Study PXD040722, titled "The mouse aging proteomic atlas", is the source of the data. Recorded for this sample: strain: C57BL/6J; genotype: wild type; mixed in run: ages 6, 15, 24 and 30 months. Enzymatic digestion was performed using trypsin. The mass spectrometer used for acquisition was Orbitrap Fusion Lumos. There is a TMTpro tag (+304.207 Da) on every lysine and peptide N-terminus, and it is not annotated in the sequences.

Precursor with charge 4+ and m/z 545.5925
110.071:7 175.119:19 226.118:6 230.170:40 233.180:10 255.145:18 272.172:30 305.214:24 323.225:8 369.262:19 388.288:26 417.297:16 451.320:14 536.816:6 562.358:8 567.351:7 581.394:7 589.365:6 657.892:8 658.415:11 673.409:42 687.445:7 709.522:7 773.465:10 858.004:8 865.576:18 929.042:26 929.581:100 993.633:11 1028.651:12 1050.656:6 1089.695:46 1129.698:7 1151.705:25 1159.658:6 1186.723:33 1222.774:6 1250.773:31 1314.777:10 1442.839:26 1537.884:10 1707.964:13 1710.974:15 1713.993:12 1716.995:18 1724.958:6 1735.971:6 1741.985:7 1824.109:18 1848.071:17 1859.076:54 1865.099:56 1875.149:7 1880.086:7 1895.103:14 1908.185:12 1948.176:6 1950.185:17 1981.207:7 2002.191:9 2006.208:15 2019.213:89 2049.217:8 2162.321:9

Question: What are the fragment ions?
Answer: 175.119 (y1 +R); 272.172 (y2 +P); 929.581 (y5 +PQK); 1028.651 (y6 +V); 1129.698 (y7 +T); 1186.723 (y8 +G); 1314.777 (y9 +Q); 657.892 (y9++); 1442.839 (y10 +Q); 369.262 (b1++ +K); 865.576 (b2 +Q); 993.633 (b3 +Q); 1050.656 (b4 +G); 1151.705 (b5 +T); 1250.773 (b6 +V); 1908.185 (b9 +PQK); 255.145 (y2-NH3); 687.445 (y3-NH3); 567.351 (b5-H2O++); 709.522 (a1); 1222.774 (a6); 305.214 (cleaved tag)

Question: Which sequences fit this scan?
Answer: KQQGTVPQKPR [confident, 99%]

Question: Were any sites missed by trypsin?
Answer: 1 left uncut: after K1.

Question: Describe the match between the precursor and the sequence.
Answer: The error is -0.4 ppm, given a calculated m/z of 545.5927.

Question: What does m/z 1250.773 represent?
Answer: m/z 1250.773: b6, the first 6 residues (KQQGTV), charge 1+.

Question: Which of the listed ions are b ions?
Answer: b1, b2, b3, b4, b5, b6 and b9.